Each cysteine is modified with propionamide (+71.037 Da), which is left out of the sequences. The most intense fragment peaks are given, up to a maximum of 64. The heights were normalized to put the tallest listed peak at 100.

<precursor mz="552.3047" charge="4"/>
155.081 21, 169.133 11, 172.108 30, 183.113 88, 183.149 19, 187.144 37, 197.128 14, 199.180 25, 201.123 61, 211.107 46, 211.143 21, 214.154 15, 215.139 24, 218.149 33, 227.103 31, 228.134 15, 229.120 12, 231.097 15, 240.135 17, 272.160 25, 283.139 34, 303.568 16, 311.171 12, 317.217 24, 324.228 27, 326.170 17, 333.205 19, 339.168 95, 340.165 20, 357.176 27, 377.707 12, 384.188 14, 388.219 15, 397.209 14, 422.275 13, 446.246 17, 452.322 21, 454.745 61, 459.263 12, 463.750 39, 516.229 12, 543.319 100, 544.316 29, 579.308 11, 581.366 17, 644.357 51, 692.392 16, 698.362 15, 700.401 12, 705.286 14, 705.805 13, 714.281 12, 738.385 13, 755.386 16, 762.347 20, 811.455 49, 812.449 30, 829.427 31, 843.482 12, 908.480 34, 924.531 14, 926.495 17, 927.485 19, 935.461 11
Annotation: 155.08 internal PG, 183.15 internal PL-CO, 187.14 internal IT-CO, 197.13 internal IT-H2O, 201.12 a2, 211.11 b2-H2O, 211.14 internal PL, 215.14 internal IT, 218.15 y2, 227.10 internal PE, 228.13 internal VQ, 229.12 b2, 231.10 internal TE, 272.16 y5²⁺, 283.14 internal PGQ, 317.22 y3, 324.23 internal PLL, 326.17 internal PEV, 339.17 b3-H2O, 357.18 b3, 377.71 y7-H2O²⁺, 384.19 internal PGQT, 397.21 internal PEVA, 452.32 internal KPLL, 454.75 y9-H2O²⁺, 463.75 y9²⁺, 543.32 y5, 644.36 y6, 755.39 y7-NH3, 829.43 y8, 908.48 y9-H2O, 926.50 y9
Match: EVQITEEKPLLPGQTPEVAK
ID confidence: fairly confident
Molecular formula: C98H164N24O33
Calculated mass: 2205.1893 Da
Error: +0.2 ppm
Explained intensity: 62%
Bond coverage: 8 of 19
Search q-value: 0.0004
From protein: Protein NDRG2 (NDRG2, Q3ZBA8)
Residues the ladder does not order: E1-V2, I4-L11, G13-Q14, P16-E17, A19-K20

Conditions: The sample analysed here came from Bos taurus. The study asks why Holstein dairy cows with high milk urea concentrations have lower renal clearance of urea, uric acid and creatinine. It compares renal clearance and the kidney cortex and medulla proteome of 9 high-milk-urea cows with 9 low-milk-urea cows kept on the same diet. Experimental condition: strain: German Holstein; material: kidney cortex and medulla; medium: total mixed ration, 15% crude protein. enzyme=trypsin. The peptides were measured on Q Exactive HF.